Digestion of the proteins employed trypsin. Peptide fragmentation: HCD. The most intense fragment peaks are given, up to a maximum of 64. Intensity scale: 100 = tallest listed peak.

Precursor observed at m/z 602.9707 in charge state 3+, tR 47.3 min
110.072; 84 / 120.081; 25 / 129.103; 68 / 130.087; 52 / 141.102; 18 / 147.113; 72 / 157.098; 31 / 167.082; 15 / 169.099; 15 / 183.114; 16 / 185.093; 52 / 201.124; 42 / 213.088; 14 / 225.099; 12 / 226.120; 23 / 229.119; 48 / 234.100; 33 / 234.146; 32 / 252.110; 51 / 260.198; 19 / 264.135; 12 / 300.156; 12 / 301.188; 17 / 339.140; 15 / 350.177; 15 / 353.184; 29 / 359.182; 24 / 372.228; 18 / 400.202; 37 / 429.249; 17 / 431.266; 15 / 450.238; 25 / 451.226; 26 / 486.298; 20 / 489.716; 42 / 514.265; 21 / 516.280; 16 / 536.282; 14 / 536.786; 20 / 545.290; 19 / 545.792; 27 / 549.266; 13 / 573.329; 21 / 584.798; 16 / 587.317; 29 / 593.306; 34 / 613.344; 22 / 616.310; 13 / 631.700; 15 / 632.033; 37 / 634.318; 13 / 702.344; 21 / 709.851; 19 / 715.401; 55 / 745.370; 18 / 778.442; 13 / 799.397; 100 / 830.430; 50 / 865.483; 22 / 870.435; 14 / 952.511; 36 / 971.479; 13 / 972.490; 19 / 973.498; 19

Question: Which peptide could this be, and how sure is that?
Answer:
1) PSPAPPSTTTAPDASGPQK, 0.99

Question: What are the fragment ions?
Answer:
* 147.113 = y1
* 372.228 = y3
* 429.249 = y4
* 516.280 = y5
* 587.317 = y6
* 702.344 = y7
* 799.397 = y8
* 400.202 = y8++
* 870.435 = y9
* 971.479 = y10
* 185.093 = b2
* 353.184 = b4
* 450.238 = b5
* 634.318 = b7
* 129.103 = y1-H2O
* 130.087 = y1-NH3
* 167.082 = b2-H2O
* 264.135 = b3-H2O
* 616.310 = b7-H2O
* 157.098 = a2